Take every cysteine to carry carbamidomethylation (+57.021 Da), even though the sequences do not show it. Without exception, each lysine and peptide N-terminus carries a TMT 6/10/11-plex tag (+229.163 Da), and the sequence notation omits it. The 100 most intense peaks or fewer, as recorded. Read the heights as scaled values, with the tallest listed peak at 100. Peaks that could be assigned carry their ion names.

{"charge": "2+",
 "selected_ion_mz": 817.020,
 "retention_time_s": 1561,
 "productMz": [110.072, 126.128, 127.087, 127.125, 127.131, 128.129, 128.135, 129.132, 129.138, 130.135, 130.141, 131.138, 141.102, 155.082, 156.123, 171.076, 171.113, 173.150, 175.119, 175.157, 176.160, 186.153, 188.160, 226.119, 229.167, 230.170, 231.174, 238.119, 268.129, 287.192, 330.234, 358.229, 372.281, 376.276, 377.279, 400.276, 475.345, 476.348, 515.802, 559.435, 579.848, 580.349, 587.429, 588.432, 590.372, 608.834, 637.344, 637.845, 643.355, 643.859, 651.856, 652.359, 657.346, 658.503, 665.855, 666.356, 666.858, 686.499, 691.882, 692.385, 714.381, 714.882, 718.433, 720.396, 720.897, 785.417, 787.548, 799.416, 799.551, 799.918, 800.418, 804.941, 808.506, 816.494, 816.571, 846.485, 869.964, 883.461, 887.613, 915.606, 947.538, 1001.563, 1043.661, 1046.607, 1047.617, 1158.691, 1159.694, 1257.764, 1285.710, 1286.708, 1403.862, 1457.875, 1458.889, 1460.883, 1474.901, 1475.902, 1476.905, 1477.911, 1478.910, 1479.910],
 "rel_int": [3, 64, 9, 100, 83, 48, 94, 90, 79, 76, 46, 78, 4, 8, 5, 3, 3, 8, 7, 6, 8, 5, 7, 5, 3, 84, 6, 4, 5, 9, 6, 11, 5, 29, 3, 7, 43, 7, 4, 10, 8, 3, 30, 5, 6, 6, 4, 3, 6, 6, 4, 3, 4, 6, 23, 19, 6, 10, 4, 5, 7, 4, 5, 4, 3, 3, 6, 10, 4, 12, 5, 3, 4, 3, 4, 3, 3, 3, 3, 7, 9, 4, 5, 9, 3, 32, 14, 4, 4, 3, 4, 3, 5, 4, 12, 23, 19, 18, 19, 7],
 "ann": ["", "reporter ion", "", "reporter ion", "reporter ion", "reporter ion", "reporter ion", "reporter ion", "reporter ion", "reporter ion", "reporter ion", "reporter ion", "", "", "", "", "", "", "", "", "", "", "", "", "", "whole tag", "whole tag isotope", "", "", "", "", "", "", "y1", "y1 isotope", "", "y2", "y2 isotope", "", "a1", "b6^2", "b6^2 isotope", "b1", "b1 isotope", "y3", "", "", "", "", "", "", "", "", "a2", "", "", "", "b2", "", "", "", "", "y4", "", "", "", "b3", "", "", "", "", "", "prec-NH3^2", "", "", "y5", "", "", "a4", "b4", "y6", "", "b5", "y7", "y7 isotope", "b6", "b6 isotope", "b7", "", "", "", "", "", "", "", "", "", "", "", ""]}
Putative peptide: KVTQQDVK
Estimated confidence: almost certain, 99%
Modified residues: only the fixed ones
Formula: C64[13C]12H132N15[15N]3O20
Protein: Radixin (Rdx, P26043)
Location: 64-71
Measured neutral mass: 1632.025 Da

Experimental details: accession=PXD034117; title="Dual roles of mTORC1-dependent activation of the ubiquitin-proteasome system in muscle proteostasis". The material is from Mus musculus. Sample conditions: material: skeletal muscle. The digest was prepared with trypsin. Source instrument: Q Exactive HF.